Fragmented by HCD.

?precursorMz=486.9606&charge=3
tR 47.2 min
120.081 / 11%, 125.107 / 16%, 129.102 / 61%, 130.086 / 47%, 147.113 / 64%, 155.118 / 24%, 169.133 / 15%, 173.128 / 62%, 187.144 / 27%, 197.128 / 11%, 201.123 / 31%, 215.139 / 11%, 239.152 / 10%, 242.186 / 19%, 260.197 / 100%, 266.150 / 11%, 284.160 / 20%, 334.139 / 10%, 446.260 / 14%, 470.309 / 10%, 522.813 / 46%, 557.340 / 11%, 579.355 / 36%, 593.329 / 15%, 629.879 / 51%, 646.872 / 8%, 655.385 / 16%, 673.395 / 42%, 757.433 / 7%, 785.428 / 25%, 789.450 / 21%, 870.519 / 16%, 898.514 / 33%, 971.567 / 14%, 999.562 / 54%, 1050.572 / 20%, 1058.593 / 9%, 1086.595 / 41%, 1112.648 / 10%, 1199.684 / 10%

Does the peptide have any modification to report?
The answer is no.

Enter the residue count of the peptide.
Peptide length = 13 residues.

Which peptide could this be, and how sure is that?
LSTLVRPVFGELK
Confidence in the match: firm, 99%

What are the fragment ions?
147.113,y1
260.197,y2
446.260,y4
593.329,y5
789.450,y7
522.813,y9^2+
579.355,y10^2+
629.879,y11^2+
673.395,y12^2+
201.123,b2
1199.684,b11
129.102,y1-H2O
130.086,y1-NH3
242.186,y2-H2O
284.160,b3-H2O
173.128,a2
169.133,int PV-CO
187.144,int TL-CO
197.128,int PV
215.139,int TL
334.139,int FGE
470.309,int TLVR
120.081,F immonium

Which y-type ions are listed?
y1, y2, y4, y5, y7, y9, y10, y11 and y12.